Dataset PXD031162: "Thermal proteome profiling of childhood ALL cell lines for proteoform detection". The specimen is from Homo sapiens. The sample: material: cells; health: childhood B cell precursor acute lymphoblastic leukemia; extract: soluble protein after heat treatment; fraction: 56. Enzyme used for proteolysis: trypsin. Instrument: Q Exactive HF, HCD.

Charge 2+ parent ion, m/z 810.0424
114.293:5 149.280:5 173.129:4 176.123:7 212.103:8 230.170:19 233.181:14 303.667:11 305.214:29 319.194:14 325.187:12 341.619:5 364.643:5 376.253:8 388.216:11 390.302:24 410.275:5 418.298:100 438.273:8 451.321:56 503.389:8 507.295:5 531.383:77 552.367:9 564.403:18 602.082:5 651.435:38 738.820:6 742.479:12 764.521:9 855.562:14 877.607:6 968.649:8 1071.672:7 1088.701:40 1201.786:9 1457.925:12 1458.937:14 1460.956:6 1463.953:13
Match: (+304.21)-LLPNLLSLK(+304.21) (prob. 99%)
Modifications: a TMTpro tag on the N-terminus and a TMTpro tag on K9
Share of listed intensity explained: 73%
Cleavages seen: 7 of 8
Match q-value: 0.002
Precursor neutral mass: 1618.070 Da
Residues whose order the peaks leave open: P3-N4
Peak labels:
m/z 212.103: internal PN
m/z 305.214: whole tag
m/z 325.187: internal LPN
m/z 390.302: a1
m/z 418.298: b1
m/z 438.273: internal LPNL
m/z 451.321: y1
m/z 503.389: a2
m/z 531.383: b2
m/z 564.403: y2
m/z 651.435: y3
m/z 742.479: b4
m/z 764.521: y4
m/z 855.562: b5
m/z 877.607: y5
m/z 968.649: b6
m/z 1071.672: y7-NH3
m/z 1088.701: y7
m/z 1201.786: y8